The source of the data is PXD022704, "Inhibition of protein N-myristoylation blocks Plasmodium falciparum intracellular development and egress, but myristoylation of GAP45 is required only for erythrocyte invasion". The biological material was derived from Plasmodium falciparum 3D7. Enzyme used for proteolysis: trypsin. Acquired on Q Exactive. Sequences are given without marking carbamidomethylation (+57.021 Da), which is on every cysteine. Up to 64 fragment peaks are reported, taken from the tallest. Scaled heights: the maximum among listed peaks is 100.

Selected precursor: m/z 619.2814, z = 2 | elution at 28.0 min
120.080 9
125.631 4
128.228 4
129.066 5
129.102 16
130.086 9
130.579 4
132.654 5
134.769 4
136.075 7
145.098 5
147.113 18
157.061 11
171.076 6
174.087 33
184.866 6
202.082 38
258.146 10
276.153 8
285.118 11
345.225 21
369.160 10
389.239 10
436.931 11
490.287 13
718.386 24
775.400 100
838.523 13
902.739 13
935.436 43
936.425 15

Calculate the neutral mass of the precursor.
It comes to 1236.548 Da, via (m/z − 1.00728) × 2.

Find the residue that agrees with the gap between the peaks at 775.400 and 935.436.
That is a gap of 160.036, so it matches cysteine (C) with carbamidomethylation (residue mass 160.031).

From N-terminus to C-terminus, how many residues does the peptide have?
Residue count: 11.

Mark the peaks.
y1-H2O	129.10
y1-NH3	130.09
y1	147.11
a2	174.09
b2	202.08
y2-H2O	258.15
y2	276.15
b3-H2O	285.12
y3	389.24
y4	490.29
y6	718.39
y7	775.40
y8	935.44

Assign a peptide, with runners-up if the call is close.
- NSTCGPMTIEK | firm

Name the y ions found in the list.
y1, y2, y3, y4, y6, y7 and y8.

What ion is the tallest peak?
m/z 775.400 corresponds to y7, i.e. the last 7 residues (GPMTIEK), charge 1+.

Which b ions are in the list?
b2.